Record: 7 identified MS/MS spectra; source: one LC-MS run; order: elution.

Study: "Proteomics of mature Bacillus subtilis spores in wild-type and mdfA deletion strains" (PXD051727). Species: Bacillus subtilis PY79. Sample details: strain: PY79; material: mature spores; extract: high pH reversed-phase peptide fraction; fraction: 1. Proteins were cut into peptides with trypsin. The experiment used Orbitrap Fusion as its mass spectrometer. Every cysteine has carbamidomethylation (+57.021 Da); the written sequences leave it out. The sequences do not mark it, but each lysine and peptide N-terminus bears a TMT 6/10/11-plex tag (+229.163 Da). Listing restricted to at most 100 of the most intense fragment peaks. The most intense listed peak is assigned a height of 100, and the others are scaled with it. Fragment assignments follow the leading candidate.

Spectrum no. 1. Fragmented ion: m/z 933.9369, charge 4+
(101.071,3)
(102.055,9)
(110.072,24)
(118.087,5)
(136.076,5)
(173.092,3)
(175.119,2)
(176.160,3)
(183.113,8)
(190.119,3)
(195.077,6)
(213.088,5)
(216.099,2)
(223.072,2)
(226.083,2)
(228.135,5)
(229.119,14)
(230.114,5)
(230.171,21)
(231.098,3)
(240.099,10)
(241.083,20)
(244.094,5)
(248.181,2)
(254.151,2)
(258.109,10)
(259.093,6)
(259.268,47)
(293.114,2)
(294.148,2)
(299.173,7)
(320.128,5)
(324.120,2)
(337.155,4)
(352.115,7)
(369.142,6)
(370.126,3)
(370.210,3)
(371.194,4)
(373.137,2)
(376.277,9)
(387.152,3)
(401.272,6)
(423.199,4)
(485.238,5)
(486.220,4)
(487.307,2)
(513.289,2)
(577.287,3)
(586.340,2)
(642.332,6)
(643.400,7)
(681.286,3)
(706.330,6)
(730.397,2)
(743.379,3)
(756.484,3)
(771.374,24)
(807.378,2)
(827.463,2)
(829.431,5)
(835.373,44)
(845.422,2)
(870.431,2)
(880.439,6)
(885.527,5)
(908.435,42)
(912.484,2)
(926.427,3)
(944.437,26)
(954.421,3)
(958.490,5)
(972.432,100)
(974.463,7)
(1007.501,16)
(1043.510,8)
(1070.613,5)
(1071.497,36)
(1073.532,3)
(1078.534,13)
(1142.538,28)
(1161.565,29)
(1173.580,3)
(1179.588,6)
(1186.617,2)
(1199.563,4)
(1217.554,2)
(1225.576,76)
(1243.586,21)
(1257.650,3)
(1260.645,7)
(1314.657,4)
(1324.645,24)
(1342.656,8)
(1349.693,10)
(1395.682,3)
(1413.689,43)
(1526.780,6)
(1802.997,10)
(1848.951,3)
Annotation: 118.087: y1 +V, 577.287: b3 +M(+15.99)AE, 706.330: b4 +E, 835.373: b5 +E, 972.432: b6 +H, 1071.497: b7 +V, 1142.538: b8 +A, 1243.586: b9 +T, 1342.656: b10 +V, 1413.689: b11 +A, 1526.780: b12 +L, 229.119: y2-18, 486.220: y4-18, 513.289: b3-64, 642.332: b4-64, 771.374: b5-64, 908.435: b6-64, 954.421: b6-18, 1007.501: b7-64, 1078.534: b8-64, 1179.588: b9-64, 1225.576: b9-18, 1324.645: b10-18, 1349.693: b11-64, 1395.682: b11-18, 807.378: a5, 944.437: a6, 1043.510: a7, 1314.657: a10, 173.092: internal-AT, 216.099: internal-NE-28, 226.083: internal-NE-18, 230.114: internal-EQ-28, 231.098: internal-EE-28, 240.099: internal-EQ-18, 241.083: internal-EE-18, 244.094: internal-NE, 258.109: internal-EQ, 259.093: internal-EE, 369.142: internal-EEQ-18, 373.137: internal-NEE, 387.152: internal-EEQ, 487.307: internal-EK, 730.397: internal-EKNE, 101.071: imm(Q), 102.055: imm(E), 110.072: imm(H), 230.171: whole tag
Candidate: M(+15.99)AEEEHVATVALVEKNEEDENEEEQEEV [0.90]

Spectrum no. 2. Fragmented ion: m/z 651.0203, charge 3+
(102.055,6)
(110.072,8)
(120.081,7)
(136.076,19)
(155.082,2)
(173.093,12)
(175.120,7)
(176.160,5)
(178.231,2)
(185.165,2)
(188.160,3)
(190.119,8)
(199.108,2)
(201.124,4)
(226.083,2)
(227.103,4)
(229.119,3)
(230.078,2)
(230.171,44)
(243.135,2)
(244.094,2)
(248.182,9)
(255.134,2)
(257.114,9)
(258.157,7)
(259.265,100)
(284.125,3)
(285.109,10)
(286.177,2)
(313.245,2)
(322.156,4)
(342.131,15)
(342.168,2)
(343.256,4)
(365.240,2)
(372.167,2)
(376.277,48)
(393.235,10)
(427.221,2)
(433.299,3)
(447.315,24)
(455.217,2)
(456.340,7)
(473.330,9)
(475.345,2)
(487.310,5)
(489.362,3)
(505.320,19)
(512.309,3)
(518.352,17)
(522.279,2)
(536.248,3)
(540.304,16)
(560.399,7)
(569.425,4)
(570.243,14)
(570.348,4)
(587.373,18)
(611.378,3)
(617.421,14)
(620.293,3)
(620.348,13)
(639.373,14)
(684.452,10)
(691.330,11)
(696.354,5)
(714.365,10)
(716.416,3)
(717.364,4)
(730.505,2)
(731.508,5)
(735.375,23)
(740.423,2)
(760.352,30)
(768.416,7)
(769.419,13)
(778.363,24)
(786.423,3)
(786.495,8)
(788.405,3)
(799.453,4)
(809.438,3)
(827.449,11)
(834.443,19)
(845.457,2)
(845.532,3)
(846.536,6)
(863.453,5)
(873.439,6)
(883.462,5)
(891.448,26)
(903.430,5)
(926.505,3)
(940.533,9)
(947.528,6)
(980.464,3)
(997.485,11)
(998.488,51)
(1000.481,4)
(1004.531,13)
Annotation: 376.277: y1 +K, 505.320: y2 +E, 620.348: y3 +D, 735.375: y4 +D, 834.443: y5 +V, 947.528: y6 +I, 620.293: b3 +M(+15.99)EN, 691.330: b4 +A, 778.363: b5 +S, 891.448: b6 +I, 1004.531: b7 +L, 487.310: y2-18, 717.364: y4-18, 714.365: b5-64, 760.352: b5-18, 827.449: b6-64, 873.439: b6-18, 940.533: b7-64, 863.453: a6, 102.055: imm(E), 230.171: whole tag
Candidate: M(+15.99)ENASILIVDDEK [0.99]

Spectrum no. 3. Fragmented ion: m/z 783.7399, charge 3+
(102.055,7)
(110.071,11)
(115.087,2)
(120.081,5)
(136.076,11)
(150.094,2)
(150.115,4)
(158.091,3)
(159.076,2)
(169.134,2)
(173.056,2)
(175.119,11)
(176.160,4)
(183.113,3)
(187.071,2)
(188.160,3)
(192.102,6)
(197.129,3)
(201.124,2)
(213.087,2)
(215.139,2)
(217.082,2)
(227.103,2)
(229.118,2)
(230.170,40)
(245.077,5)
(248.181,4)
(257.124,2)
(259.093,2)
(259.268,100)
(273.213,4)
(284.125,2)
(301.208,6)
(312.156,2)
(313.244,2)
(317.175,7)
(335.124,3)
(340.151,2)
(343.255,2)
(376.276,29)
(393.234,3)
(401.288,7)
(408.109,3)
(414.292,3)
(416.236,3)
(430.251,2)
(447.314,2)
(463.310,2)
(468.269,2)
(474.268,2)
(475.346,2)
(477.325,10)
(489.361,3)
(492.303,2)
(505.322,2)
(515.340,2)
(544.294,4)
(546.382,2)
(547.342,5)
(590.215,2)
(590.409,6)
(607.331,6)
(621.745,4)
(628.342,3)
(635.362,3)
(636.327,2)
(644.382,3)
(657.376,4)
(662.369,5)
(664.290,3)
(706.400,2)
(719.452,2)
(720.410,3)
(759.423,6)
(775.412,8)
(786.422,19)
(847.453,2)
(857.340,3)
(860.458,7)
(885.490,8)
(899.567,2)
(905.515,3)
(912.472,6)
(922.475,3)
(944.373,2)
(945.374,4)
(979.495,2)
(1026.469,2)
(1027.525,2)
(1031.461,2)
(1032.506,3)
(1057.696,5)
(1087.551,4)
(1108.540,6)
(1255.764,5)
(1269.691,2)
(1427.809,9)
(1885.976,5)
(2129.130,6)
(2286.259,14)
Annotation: 376.276: y1 +K, 477.325: y2 +T, 590.409: y3 +L, 719.452: y4 +E, 905.515: y6 +DA, 301.208: b1 +A, 430.251: b2 +E, 544.294: b3 +N, 657.376: b4 +L, 786.422: b5 +E, 885.490: b6 +V, 1087.551: b8 +SD, 273.213: a1, 102.055: imm(E), 230.170: whole tag
Candidate: AENLEVSDEEVDAELTK [0.99]

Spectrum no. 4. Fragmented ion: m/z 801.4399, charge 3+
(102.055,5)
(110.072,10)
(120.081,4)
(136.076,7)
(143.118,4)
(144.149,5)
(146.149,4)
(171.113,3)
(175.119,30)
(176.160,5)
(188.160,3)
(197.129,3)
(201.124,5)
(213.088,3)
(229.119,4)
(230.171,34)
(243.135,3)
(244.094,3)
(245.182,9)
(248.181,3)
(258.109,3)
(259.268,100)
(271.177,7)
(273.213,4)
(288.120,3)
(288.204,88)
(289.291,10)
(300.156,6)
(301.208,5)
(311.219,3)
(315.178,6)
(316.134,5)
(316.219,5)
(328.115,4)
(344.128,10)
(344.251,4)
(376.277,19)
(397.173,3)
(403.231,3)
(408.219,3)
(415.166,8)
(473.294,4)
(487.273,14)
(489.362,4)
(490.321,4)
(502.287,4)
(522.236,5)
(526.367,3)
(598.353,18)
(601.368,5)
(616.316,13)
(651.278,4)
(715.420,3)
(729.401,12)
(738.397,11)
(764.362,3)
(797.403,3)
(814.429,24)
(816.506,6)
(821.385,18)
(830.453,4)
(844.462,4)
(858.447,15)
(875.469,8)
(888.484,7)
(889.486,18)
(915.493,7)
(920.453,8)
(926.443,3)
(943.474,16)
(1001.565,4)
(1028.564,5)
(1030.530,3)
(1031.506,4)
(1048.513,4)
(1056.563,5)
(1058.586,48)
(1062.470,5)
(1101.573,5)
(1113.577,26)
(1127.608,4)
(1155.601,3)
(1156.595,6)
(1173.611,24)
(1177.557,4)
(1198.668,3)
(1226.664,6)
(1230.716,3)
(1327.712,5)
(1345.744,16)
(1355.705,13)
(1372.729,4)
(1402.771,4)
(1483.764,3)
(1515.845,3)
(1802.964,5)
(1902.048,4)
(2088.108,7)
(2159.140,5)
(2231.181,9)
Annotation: 175.119: y1 +R, 288.204: y2 +L, 403.231: y3 +D, 601.368: y5 +VV, 888.484: y8 +SAE, 1001.565: y9 +I, 1058.586: y10 +G, 1173.611: y11 +D, 830.453: y13^2 +EK, 1902.048: y15 +EL, 301.208: b1 +A, 271.177: y2-17, 1155.601: y11-18, 1156.595: y11-17, 1327.712: b8-17, 273.213: a1, 344.251: a2, 473.294: a3, 288.120: internal-SAE, 300.156: internal-AEV, 715.420: internal-LEKD, 102.055: imm(E), 230.171: whole tag
Candidate: AAEELEKDGISAEVVDLR [0.99]

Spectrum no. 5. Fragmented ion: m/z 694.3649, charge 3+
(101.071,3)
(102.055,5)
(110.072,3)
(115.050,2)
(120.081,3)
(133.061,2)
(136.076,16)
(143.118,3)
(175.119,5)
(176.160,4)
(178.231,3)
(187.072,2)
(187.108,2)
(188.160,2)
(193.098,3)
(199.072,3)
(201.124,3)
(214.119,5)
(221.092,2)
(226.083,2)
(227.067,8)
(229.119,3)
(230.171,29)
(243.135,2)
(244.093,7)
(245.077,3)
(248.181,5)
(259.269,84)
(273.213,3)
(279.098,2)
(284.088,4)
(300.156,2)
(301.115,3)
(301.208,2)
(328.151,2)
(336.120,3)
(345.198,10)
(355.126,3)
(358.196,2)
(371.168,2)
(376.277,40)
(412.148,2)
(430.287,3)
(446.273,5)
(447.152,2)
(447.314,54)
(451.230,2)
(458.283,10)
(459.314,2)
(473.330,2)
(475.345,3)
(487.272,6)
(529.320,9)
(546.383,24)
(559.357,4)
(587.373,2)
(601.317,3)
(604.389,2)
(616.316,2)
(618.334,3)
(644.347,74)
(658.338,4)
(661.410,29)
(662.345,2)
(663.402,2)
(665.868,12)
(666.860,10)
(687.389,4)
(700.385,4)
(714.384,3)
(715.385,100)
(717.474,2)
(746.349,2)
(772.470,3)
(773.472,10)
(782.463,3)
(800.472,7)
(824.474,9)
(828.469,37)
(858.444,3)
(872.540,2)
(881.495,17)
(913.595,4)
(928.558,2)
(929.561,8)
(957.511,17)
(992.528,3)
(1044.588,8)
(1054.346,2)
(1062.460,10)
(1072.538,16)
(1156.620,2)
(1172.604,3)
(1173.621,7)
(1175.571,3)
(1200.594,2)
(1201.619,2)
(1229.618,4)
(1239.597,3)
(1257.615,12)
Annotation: 376.277: y1 +K, 447.314: y2 +A, 546.383: y3 +V, 661.410: y4 +D, 824.474: y5 +Y, 881.495: y6 +G, 345.198: b1 +D, 458.283: b2 +I, 529.320: b3 +A, 644.347: b4 +D, 715.385: b5 +A, 828.469: b6 +I, 957.511: b7 +E, 1072.538: b8 +D, 1200.594: b9 +Q, 1257.615: b10 +G, 992.528: y7-17, 430.287: a2, 687.389: a5, 800.472: a6, 1172.604: a9, 1229.618: a10, 187.072: internal-AD, 193.098: internal-GY-28, 221.092: internal-GY, 227.067: internal-ED-18, 243.135: internal-IE, 244.093: internal-DQ, 245.077: internal-ED, 279.098: internal-YD, 300.156: internal-IAD, 301.115: internal-DQG, 336.120: internal-GYD, 101.071: imm(Q), 102.055: imm(E), 136.076: imm(Y), 230.171: whole tag
Candidate: DIADAIEDQGYDVAK [0.99]

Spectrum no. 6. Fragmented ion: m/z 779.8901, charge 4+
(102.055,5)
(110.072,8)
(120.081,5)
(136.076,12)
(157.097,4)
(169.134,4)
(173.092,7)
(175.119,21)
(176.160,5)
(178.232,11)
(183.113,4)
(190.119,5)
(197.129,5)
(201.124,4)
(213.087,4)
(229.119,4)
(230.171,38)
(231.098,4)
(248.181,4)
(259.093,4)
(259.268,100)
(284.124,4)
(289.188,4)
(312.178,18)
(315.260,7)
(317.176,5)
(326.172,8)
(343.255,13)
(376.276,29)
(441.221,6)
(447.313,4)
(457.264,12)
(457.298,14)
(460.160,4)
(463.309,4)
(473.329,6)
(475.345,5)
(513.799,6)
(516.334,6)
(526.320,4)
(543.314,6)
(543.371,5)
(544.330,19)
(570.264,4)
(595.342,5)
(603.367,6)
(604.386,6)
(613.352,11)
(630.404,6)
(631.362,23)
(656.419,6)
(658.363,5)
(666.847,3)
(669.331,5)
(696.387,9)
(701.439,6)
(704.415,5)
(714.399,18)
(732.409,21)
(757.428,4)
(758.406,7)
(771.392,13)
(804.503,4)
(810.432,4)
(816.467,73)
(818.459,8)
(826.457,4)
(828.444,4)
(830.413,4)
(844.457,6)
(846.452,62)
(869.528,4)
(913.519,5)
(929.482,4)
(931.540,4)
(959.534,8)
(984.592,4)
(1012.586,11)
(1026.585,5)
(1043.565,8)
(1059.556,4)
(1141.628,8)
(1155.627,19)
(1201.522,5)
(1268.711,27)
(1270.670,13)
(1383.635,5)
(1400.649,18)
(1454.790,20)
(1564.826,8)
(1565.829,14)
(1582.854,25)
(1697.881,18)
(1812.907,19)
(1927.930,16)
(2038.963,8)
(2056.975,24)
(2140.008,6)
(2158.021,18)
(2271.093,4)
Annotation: 175.119: y1 +R, 312.178: y2 +H, 441.221: y3 +E, 570.264: y4 +E, 669.331: y5 +V, 1026.585: y6 +K, 513.799: y6^2, 1155.627: y7 +E, 1268.711: y8 +L, 1454.790: y9 +W, 1582.854: y10 +Q, 1697.881: y11 +D, 1812.907: y12 +D, 1927.930: y13 +D, 2056.975: y14 +E, 2158.021: y15 +T, 2271.093: y16 +L, 343.255: b1 +L, 457.298: b2 +N, 544.330: b3 +S, 631.362: b4 +S, 732.409: b5 +T, 846.452: b6 +N, 959.534: b7 +L, 1565.829: y10-17, 2038.963: y14-18, 2140.008: y15-18, 526.320: b3-18, 613.352: b4-18, 714.399: b5-18, 828.444: b6-18, 1043.565: b8-17, 315.260: a1, 516.334: a3, 603.367: a4, 704.415: a5, 818.459: a6, 931.540: a7, 201.124: internal-VE-28, 213.087: internal-TE-18, 229.119: internal-VE, 231.098: internal-TE, 259.093: internal-EE, 102.055: imm(E), 110.072: imm(H), 230.171: whole tag
Candidate: LNSSTNLTEDDDQWLEKVEEHR [0.99]

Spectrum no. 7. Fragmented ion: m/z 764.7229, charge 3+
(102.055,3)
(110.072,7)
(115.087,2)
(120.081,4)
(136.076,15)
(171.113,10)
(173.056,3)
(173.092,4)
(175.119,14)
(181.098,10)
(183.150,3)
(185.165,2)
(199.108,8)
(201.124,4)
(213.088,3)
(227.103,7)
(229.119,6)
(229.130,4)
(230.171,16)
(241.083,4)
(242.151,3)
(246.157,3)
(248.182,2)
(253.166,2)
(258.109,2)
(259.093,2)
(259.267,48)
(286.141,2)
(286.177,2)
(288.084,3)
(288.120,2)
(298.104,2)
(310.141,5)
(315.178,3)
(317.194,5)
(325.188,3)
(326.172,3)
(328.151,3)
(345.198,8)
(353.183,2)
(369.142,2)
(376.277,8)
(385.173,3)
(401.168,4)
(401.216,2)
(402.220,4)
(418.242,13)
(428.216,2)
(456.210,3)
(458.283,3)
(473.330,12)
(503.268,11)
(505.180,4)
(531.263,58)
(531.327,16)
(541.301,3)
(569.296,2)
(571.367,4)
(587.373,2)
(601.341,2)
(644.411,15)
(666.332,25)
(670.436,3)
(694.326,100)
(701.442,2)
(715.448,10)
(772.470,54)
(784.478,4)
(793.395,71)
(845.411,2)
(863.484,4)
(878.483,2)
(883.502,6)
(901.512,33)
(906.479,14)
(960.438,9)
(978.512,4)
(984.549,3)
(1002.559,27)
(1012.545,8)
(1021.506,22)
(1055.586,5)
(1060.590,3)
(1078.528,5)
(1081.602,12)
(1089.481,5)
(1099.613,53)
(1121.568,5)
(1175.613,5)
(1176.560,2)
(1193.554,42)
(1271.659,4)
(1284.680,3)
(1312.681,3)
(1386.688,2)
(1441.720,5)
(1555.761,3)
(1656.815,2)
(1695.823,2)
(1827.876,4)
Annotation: 175.119: y1 +R, 246.157: y2 +A, 317.194: y3 +A, 418.242: y4 +T, 531.327: y5 +L, 644.411: y6 +L, 715.448: y7 +A, 772.470: y8 +G, 901.512: y9 +E, 1002.559: y10 +T, 1099.613: y11 +P, 1271.659: y13 +GD, 1386.688: y14 +D, 345.198: b1 +D, 402.220: b2 +G, 531.263: b3 +E, 694.326: b4 +Y, 793.395: b5 +V, 906.479: b6 +L, 1021.506: b7 +D, 1078.528: b8 +G, 1193.554: b9 +D, 229.130: y2-17, 401.216: y4-17, 883.502: y9-18, 984.549: y10-18, 1081.602: y11-18, 541.301: y11-18^2, 503.268: a3, 666.332: a4, 878.483: a6, 171.113: internal-PT-28, 173.056: internal-DG, 173.092: internal-TA, 181.098: internal-PT-18, 199.108: internal-PT, 201.124: internal-LD-28, 213.088: internal-DP, 229.119: internal-LD, 242.151: internal-GAL, 258.109: internal-EGA, 286.141: internal-LDG, 286.177: internal-LTA, 288.084: internal-DGD, 288.120: internal-TEG, 310.141: internal-PTE-18, 328.151: internal-PTE, 385.173: internal-PTEG, 401.168: internal-LDGD, 456.210: internal-PTEGA, 569.296: internal-PTEGAL, 102.055: imm(E), 136.076: imm(Y), 230.171: whole tag
Candidate: DGEYVLDGDPTEGALLTAAR [0.99]